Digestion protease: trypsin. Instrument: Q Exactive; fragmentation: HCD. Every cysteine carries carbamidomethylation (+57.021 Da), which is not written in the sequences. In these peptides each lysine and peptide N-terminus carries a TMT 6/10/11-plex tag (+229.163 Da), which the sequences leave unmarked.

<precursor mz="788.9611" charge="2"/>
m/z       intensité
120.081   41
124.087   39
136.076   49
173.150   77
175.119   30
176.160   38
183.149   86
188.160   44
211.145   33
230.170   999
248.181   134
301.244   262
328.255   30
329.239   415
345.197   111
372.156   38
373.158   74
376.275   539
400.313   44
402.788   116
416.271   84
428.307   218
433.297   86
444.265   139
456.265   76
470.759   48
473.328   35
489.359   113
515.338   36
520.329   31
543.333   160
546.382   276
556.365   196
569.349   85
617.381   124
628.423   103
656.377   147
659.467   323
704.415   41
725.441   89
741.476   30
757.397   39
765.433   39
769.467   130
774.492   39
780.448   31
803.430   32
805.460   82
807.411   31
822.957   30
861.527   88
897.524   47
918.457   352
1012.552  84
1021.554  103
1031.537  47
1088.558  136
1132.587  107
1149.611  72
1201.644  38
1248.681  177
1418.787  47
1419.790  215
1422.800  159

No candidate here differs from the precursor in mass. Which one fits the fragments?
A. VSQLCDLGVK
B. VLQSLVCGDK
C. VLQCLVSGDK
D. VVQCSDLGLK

D - VVQCSDLGLK.

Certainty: secure
Explained peaks: cleaved tag at 230.170; a1 at 301.244; b1 at 329.239; y1 at 376.275; a2 at 400.313; b2 at 428.307; y2 at 489.359; y3 at 546.382; b3 at 556.365; y4 at 659.467; y5 at 774.492; p-NH3++ at 780.448; b5 at 803.430; y6 at 861.527; b6 at 918.457; y7 at 1021.554; b7 at 1031.537; b8 at 1088.558; y8-NH3 at 1132.587; y8 at 1149.611; b9 at 1201.644; y9 at 1248.681